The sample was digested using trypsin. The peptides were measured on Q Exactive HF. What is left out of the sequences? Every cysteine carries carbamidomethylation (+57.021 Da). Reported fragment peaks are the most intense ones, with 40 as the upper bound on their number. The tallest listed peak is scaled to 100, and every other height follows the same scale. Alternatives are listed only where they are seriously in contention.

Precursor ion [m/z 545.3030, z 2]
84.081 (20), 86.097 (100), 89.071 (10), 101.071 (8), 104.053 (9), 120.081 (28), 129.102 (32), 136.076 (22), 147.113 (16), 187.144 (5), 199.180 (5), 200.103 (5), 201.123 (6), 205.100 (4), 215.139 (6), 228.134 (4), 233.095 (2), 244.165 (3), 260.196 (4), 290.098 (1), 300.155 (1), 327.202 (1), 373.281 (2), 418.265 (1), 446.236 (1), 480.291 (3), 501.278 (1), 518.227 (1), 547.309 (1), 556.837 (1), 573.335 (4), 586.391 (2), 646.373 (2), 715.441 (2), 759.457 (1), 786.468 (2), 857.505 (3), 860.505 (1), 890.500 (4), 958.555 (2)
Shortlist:
#1 MTAAEAAALIK, 0.99
Modifications: none
Molecular formula: C47H84N12O15S
Monoisotopic mass: 1088.5900 Da
Error: +1.3 ppm
Bond coverage: 7 of 10
Precursor neutral mass: 1088.591 Da
Identified fragments:
  84.08 imm K-17
  86.10 imm L/I
  104.05 imm M
  129.10 y1-18
  147.11 y1
  205.10 a2
  233.10 b2
  260.20 y2
  327.20 int AAAL
  373.28 y3
  586.39 y6
  786.47 y8
  857.51 y9
  958.56 y10